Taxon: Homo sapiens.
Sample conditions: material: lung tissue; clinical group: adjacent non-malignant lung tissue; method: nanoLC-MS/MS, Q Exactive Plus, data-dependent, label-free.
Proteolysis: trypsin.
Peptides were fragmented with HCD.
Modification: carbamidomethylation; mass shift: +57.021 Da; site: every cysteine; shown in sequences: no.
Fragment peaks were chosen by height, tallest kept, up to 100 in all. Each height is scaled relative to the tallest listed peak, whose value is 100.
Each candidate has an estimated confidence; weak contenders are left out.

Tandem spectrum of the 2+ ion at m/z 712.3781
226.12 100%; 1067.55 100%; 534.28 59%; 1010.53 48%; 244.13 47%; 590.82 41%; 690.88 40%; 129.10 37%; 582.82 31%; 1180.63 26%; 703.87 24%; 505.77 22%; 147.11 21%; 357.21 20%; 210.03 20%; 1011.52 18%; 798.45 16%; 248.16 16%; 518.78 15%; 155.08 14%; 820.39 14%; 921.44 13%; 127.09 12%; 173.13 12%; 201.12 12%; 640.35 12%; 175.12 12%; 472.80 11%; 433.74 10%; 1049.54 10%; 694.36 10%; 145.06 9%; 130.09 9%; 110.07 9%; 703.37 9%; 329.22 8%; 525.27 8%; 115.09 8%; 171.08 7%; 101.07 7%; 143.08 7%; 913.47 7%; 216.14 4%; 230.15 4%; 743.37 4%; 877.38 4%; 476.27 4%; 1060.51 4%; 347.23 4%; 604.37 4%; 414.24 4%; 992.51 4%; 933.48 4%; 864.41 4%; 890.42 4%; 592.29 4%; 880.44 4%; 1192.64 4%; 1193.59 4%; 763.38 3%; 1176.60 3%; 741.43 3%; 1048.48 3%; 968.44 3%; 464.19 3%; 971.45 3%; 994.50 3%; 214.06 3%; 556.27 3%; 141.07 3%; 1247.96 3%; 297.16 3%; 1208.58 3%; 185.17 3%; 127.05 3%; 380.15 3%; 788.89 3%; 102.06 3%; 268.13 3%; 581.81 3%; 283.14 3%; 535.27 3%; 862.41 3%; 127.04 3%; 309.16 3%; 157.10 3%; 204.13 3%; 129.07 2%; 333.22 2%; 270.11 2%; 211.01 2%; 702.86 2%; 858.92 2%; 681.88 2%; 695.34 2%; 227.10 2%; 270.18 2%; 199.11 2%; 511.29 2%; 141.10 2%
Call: [Carbamyl]-TVIGPDGHKEVTK (very high)
Mods: carbamylation on the N-terminus
Cleavages seen: 12 of 12
Protein: Fibrinogen alpha chain (FGA, P02671)
Precursor neutral mass: 1422.742 Da
Order not fixed by the main ion series: none
Identified fragments:
| m/z | ion |
|---|---|
| 102.06 | imm(E) |
| 110.07 | imm(H) |
| 127.09 | internal GP-CO |
| 129.10 | y1-H2O |
| 130.09 | y1-NH3 |
| 145.06 | b1 |
| 147.11 | y1 |
| 155.08 | internal GP |
| 173.13 | internal VT-CO |
| 201.12 | internal VT |
| 216.14 | a2 |
| 226.12 | b2-H2O |
| 230.15 | y2-H2O |
| 244.13 | b2 |
| 248.16 | y2 |
| 270.11 | internal GPD |
| 270.18 | internal VIG |
| 329.22 | a3 |
| 347.23 | y3 |
| 357.21 | b3 |
| 414.24 | b4 |
| 476.27 | y4 |
| 505.77 | y9^2 |
| 511.29 | b5 |
| 525.27 | y10-H2O^2 |
| 534.28 | y10^2 |
| 581.81 | y11-H2O^2 |
| 590.82 | y11^2 |
| 604.37 | y5 |
| 640.35 | y12^2 |
| 703.87 | parent-NH3^2 |
| 741.43 | y6 |
| 798.45 | y7 |
| 820.39 | b8 |
| 913.47 | y8 |
| 992.51 | y9-H2O |
| 1010.53 | y9 |
| 1049.54 | y10-H2O |
| 1060.51 | b10-NH3 |
| 1067.55 | y10 |
| 1176.60 | b11 |
| 1180.63 | y11 |